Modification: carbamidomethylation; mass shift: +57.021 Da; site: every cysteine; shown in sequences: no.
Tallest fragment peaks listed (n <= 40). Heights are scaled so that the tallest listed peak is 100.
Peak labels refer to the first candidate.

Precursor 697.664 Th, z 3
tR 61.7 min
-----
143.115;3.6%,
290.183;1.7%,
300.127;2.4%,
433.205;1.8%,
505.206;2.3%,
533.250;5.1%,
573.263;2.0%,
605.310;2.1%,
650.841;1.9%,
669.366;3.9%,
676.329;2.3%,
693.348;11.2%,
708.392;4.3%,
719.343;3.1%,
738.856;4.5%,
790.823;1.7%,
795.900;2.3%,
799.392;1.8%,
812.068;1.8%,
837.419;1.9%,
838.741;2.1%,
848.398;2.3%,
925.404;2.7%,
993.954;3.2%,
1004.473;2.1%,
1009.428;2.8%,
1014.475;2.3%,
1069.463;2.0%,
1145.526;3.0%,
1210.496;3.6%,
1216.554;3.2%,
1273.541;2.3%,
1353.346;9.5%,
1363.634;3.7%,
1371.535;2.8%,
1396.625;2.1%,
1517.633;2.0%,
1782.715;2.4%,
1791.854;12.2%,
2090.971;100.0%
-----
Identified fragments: 300.127 is b3, 573.263 is y10^2+, 605.310 is y5, 738.856 is y13^2+, 799.392 is y7, 1014.475 is y9, 1145.526 is y10, 1216.554 is y11, 1363.634 is y12, 1791.854 is y16, 2090.971 is precursor
Assignment: NGQSDLLFAMNTGHGEFPR, 90%
Share of listed intensity explained: 60%; Bond coverage: 8 of 18; Species: Cuniculiplasma divulgatum; Measured neutral mass: 2089.970 Da; Stretches of unproven order: N1-Q3, S4-L6, N11-T12, G13-H14, G15-R19

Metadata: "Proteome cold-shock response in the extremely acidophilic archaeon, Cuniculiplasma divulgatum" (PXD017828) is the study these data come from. Species sampled: Cuniculiplasma divulgatum. Protease used: trypsin.